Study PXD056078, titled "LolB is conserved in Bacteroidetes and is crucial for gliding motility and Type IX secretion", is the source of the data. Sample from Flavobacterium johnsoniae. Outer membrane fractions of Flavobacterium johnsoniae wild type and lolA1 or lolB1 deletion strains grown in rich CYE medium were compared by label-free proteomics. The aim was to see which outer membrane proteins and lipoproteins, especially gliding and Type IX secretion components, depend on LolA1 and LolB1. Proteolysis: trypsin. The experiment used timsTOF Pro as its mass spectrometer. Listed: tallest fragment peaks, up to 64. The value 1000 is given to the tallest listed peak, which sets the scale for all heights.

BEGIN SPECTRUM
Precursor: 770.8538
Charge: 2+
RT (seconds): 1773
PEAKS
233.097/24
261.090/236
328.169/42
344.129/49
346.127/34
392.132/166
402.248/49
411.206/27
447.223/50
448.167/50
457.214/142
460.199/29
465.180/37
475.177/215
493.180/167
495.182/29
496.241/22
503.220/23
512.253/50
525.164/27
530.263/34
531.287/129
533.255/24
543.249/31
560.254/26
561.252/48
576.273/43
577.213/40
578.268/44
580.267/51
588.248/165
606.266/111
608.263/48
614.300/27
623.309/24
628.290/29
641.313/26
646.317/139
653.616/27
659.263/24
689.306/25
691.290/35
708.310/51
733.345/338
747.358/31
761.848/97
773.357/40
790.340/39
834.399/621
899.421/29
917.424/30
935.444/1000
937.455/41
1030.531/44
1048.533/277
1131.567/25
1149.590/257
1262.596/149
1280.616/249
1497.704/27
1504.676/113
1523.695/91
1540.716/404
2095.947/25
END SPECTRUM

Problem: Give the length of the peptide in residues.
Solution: 13 residues in total.

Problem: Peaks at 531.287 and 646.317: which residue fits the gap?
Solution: Taking the difference yields 115.030, in agreement with aspartate (D), residue mass 115.027.

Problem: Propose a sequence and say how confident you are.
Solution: MEMTLTTSDEQVR
Confidence: almost certain

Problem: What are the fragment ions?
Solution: a2 at 233.10; b2 at 261.09; b3 at 392.13; y3 at 402.25; b4-H2O at 475.18; b4 at 493.18; y4 at 531.29; a5 at 578.27; b5-H2O at 588.25; b5 at 606.27; y5 at 646.32; b6-H2O at 689.31; y6 at 733.35; precursor-H2O^2+ at 761.85; b7-H2O at 790.34; y7 at 834.40; y8-H2O at 917.42; y8 at 935.44; y9-H2O at 1030.53; y9 at 1048.53; y10-H2O at 1131.57; y10 at 1149.59; y11-H2O at 1262.60; y11 at 1280.62

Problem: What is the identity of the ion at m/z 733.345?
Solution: Ion: y6. m/z: 733.345. Corresponds to the last 6 residues (SDEQVR), charge 1+.

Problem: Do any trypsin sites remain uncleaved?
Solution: No missed sites.

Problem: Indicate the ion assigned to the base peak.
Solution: m/z 935.444: y8, the last 8 residues (TTSDEQVR), charge 1+.

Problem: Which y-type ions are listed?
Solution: y3, y4, y5, y6, y7, y8, y9, y10 and y11.